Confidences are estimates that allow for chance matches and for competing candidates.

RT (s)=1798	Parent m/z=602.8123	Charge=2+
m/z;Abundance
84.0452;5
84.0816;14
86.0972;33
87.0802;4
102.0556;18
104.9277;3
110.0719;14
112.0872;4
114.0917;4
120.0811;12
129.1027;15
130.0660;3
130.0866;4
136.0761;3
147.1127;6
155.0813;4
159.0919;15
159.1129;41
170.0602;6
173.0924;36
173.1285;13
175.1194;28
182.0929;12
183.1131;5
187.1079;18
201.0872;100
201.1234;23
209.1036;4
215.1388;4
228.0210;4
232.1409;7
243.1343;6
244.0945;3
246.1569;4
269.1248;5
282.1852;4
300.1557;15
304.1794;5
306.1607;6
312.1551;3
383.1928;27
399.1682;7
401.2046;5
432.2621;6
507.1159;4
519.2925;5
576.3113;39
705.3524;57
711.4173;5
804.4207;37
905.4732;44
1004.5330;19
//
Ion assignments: y1 +R = 175.1194; y2 +G = 232.1409; y4 +SI = 432.2621; y5 +S = 519.2925; y6 +G = 576.3113; y7 +E = 705.3524; y8 +V = 804.4207; y9 +T = 905.4732; y10 +V = 1004.5330; b2 +AE = 201.0872; b3 +V = 300.1557; b4 +T = 401.2046; b4-H2O = 383.1928; a2 = 173.0924; internal VT-CO = 173.1285; internal VT-H2O = 183.1131; internal VT = 201.1234; immonium E-H2O = 84.0452; immonium L/I = 86.0972; immonium E = 102.0556; immonium R-NH3 = 112.0872
Rank 1: AEVTVEGSSIGR
Match confidence: firm, 99%
Alternatives: -
Modifications: none | Molecular formula: C49H85N15O20 | Monoisotopic mass: 1203.6095 Da | From protein: D-aminoacyl-tRNA deacylase (dtd, A1B2U5) | Position in protein: 11-22 | Neutral mass: 1203.610 Da | Order taken from the database: A1-E2, S9-I10

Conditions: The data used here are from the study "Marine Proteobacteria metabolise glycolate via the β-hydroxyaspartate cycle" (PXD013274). The sample was sourced from Paracoccus denitrificans PD1222. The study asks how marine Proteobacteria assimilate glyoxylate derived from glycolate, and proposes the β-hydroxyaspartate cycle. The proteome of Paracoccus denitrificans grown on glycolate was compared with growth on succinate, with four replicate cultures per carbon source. Conditions of this sample: strain: PD1222; material: cells; time: mid-exponential phase; extract: SDS lysate, tryptic peptides (SP3). Digested with trypsin. The mass spectrometer used for acquisition was Q Exactive.